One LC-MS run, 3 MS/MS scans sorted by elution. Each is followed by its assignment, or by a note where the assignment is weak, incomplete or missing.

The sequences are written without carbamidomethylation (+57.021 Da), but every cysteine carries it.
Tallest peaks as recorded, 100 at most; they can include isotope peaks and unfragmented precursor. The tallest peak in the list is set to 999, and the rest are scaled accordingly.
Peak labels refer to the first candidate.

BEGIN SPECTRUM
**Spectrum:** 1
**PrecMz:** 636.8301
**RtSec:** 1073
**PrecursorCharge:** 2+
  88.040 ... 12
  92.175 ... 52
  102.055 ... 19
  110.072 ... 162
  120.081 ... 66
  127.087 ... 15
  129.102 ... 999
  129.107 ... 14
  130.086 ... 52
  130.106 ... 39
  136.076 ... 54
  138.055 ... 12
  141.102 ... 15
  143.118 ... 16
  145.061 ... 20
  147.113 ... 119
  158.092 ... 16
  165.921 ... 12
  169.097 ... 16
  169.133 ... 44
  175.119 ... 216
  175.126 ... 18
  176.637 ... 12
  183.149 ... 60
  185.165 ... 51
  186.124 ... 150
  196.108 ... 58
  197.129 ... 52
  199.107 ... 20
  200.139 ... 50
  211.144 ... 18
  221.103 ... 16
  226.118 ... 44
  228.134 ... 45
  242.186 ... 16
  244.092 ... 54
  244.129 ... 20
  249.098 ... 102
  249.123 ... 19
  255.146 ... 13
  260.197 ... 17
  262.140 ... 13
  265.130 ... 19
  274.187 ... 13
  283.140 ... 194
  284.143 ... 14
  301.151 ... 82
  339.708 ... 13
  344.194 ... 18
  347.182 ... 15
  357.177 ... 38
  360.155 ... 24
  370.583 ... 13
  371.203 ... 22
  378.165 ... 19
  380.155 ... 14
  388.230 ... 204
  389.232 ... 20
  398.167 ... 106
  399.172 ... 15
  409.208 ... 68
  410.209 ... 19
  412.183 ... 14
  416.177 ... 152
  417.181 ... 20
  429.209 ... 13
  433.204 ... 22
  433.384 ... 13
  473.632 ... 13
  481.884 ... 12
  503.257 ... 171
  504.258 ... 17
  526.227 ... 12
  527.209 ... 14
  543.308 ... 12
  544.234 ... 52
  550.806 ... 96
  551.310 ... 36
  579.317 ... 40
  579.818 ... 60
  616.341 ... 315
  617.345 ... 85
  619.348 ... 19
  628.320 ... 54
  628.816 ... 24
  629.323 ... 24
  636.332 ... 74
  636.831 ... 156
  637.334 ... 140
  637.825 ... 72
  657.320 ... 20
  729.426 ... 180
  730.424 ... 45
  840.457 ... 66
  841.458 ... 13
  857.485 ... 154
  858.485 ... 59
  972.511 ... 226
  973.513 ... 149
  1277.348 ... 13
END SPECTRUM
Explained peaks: none made
Assignment: no reliable match

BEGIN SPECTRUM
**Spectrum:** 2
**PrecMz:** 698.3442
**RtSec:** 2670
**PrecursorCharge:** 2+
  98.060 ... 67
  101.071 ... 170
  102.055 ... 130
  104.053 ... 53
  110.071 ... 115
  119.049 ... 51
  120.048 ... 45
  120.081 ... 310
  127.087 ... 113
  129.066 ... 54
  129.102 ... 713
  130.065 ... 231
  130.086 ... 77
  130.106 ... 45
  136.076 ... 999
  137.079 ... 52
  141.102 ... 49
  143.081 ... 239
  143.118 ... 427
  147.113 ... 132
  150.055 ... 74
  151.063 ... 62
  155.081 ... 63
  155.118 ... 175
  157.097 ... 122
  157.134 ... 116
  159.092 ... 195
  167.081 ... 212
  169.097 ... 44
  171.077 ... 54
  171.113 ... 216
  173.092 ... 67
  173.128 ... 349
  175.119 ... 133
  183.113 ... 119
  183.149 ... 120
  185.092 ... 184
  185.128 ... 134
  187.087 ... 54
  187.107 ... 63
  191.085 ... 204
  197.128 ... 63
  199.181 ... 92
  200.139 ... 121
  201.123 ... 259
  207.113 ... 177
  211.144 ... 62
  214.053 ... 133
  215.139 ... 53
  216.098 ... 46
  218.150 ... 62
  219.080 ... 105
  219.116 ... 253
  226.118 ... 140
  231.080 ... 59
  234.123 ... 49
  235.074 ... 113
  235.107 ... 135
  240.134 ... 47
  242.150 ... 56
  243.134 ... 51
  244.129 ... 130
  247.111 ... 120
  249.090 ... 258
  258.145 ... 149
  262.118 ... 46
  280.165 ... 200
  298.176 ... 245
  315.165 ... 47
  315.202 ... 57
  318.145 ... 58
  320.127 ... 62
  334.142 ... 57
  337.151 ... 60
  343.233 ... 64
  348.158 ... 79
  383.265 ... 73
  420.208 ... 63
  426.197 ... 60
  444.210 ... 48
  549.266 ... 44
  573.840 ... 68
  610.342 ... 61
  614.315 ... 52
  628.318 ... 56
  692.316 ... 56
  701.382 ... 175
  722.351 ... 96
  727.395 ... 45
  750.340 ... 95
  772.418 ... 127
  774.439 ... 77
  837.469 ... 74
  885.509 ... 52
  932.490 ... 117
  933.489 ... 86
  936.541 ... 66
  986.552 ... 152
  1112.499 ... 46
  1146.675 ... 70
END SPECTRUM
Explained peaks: 147.113 -> y1 | 173.092 -> b2 | 244.129 -> b3 | 315.165 -> b4 | 129.102 -> y1-H2O | 130.086 -> y1-NH3 | 155.081 -> b2-H2O | 226.118 -> b3-H2O | 614.315 -> b7-NH3 | 102.055 -> immonium E | 104.053 -> immonium M | 130.106 -> y1-H2O isotope
Assignment: TAAASTKGMSVEDK
Confidence: 0.60
Runners-up: none

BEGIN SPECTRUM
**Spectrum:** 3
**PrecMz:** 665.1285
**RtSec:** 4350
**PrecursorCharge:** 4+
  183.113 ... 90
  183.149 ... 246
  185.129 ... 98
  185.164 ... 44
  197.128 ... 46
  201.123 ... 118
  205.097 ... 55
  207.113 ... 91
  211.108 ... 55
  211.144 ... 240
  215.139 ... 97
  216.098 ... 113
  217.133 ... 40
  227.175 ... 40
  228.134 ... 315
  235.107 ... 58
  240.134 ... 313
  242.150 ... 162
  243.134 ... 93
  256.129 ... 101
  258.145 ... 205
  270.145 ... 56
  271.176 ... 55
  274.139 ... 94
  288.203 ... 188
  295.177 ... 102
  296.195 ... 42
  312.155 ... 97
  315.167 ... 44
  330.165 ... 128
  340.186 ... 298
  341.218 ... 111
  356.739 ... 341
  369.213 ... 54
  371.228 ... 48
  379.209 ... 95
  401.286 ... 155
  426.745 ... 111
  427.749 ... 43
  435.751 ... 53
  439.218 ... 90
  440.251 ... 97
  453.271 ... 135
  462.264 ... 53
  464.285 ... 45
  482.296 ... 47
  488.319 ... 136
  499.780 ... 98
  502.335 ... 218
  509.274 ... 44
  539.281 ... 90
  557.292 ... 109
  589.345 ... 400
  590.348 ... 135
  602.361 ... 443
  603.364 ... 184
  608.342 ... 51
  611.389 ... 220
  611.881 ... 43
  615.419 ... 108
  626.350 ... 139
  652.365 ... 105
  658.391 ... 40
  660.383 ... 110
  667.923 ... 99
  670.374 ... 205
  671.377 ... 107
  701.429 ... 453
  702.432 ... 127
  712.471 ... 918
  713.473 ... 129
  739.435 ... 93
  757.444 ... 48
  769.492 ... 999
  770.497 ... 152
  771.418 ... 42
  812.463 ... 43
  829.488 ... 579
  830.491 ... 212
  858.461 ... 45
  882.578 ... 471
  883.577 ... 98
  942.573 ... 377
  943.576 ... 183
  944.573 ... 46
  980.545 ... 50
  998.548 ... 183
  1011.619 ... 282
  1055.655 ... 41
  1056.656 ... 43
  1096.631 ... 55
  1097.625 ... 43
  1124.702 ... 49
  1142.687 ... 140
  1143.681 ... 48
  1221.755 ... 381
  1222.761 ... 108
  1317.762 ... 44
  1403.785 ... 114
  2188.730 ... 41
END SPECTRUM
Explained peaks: none made
Assignment: not identified

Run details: Sample source (organism): Aliivibrio salmonicida LFI1238. The sample: strain: LFI1238; medium: minimal medium with 1% beta-chitin as sole carbon source; time: mid-exponential phase. The protease used was trypsin. These are HCD spectra acquired on Q Exactive.